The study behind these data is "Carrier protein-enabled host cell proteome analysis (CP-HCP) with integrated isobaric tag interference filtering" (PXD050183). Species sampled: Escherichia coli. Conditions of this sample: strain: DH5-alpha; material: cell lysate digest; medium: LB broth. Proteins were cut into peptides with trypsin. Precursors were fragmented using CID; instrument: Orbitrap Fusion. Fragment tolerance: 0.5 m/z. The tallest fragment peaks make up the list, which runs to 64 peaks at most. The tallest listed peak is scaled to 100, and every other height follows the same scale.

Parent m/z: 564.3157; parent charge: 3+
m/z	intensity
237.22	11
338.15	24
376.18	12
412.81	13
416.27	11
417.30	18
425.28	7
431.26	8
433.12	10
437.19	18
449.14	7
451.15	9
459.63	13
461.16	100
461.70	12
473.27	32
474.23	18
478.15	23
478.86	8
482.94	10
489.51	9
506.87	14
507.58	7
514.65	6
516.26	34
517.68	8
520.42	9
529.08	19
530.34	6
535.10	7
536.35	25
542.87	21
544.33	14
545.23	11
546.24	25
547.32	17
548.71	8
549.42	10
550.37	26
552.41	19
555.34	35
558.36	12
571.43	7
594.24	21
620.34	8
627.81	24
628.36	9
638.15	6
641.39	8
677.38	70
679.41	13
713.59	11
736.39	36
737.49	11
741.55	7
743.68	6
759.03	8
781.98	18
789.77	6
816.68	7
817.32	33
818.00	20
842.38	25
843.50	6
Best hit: (tmt)-GLEPSELGELVYR [99%]
Elemental formula: C73[13C]4H124N17[15N]O24 | Bond coverage: 7 of 12 | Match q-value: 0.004 | Measured neutral mass: 1689.925 Da
Fragment matches:
237.22	11	n/a
338.15	24	y2+
376.18	12	n/a
412.81	13	b6-H2O++
416.27	11	n/a
417.30	18	n/a
425.28	7	y7++
431.26	8	n/a
433.12	10	n/a
437.19	18	y3+
449.14	7	n/a
451.15	9	n/a
459.63	13	n/a
461.16	100	n/a
461.70	12	n/a
473.27	32	n/a
474.23	18	n/a
478.15	23	b7++
478.86	8	n/a
482.94	10	n/a
489.51	9	n/a
506.87	14	b8++
507.58	7	n/a
514.65	6	n/a
516.26	34	n/a
517.68	8	n/a
520.42	9	n/a
529.08	19	n/a
530.34	6	n/a
535.10	7	n/a
536.35	25	n/a
542.87	21	n/a
544.33	14	n/a
545.23	11	n/a
546.24	25	n/a
547.32	17	n/a
548.71	8	n/a
549.42	10	n/a
550.37	26	y4+
552.41	19	n/a
555.34	35	n/a
558.36	12	p-H2O+++
571.43	7	b9++
594.24	21	n/a
620.34	8	n/a
627.81	24	b10++
628.36	9	n/a
638.15	6	n/a
641.39	8	n/a
677.38	70	b11++
679.41	13	y5+
713.59	11	n/a
736.39	36	y6+
737.49	11	y6+ M+1
741.55	7	n/a
743.68	6	n/a
759.03	8	b12++
781.98	18	n/a
789.77	6	n/a
816.68	7	n/a
817.32	33	n/a
818.00	20	n/a
842.38	25	b6+
843.50	6	b6+ M+1